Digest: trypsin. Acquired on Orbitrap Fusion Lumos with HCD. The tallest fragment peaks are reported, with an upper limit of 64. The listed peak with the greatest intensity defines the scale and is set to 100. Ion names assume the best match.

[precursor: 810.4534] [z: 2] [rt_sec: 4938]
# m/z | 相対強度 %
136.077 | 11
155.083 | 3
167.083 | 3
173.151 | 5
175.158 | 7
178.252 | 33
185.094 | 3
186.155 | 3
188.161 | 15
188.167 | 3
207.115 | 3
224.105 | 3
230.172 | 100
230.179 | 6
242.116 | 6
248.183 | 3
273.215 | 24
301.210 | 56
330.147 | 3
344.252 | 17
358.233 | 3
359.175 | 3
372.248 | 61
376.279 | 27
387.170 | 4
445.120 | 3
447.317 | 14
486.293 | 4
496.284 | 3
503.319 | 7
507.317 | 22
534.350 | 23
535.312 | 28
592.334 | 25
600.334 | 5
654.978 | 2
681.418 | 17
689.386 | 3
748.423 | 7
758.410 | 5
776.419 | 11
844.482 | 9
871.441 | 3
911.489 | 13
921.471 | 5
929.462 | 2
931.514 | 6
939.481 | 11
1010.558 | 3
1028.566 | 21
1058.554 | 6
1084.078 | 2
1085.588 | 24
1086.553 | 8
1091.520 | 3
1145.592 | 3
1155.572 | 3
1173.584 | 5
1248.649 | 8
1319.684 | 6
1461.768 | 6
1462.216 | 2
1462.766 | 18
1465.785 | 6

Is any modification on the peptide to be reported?
Yes - a TMT 6/10/11-plex tag on the N-terminus and a TMT 6/10/11-plex tag on K11.

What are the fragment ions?
y1 376.28 | y2 447.32 | y3 534.35 | y4 681.42 | y5 844.48 | y6 931.51 | y7 1028.57 | y8 1085.59 | y9 1248.65 | y10 1319.68 | b1 301.21 | b2 372.25 | b3 535.31 | b4 592.33 | b5 689.39 | b6 776.42 | b7 939.48 | b8 1086.55 | b9 1173.58 | y7-18 1010.56 | b6-18 758.41 | b7-18 921.47 | b9-18 1155.57 | a1 273.22 | a2 344.25 | a3 507.32 | a6 748.42 | a7 911.49 | a8 1058.55 | a9 1145.59 | int. GP 155.08 | int. PS-18 167.08 | int. PS 185.09 | int. GPS-18 224.11 | int. GPS 242.12 | Y immonium 136.08 | intact tag 230.17

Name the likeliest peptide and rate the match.
[+229.1629]-AAYGPSYFSAK[+229.1629] 99%

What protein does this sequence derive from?
Probable membrane transporter protein (Dhaf_3160, B8G1D0), residues 63 to 73.

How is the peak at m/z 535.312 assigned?
For m/z 535.312, the assignment is b3: the first 3 residues (AAY), charge 1+.

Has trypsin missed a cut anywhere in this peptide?
Zero missed sites.